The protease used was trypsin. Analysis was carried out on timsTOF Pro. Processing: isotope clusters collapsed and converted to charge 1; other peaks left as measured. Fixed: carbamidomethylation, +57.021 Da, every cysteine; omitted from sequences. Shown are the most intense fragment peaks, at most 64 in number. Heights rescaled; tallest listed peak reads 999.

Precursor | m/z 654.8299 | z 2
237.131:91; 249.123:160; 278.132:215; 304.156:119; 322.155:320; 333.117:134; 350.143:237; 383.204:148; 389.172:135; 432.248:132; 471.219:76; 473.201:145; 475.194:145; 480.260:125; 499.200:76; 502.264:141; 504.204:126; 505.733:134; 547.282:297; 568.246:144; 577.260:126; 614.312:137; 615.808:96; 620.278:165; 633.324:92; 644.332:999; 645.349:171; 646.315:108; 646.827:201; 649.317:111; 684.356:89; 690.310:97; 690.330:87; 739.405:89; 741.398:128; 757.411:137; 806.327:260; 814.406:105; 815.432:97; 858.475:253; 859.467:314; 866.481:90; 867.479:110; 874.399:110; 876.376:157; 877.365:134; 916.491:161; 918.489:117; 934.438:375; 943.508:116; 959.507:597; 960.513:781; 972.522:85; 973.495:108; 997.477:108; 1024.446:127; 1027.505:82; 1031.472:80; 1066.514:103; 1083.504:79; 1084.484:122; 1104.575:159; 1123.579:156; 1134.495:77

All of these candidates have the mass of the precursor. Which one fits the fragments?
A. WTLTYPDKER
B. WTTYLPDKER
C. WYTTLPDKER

Select C (WYTTLPDKER).

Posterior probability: 99%
Identified fragments: 304.16 [y2] | 322.16 [a2] | 350.14 [b2] | 432.25 [y3] | 480.26 [y8^2] | 547.28 [y4] | 644.33 [y5] | 646.32 [parent-NH3^2] | 739.41 [y6-H2O] | 757.41 [y6] | 858.48 [y7] | 959.51 [y8] | 1104.58 [y9-H2O]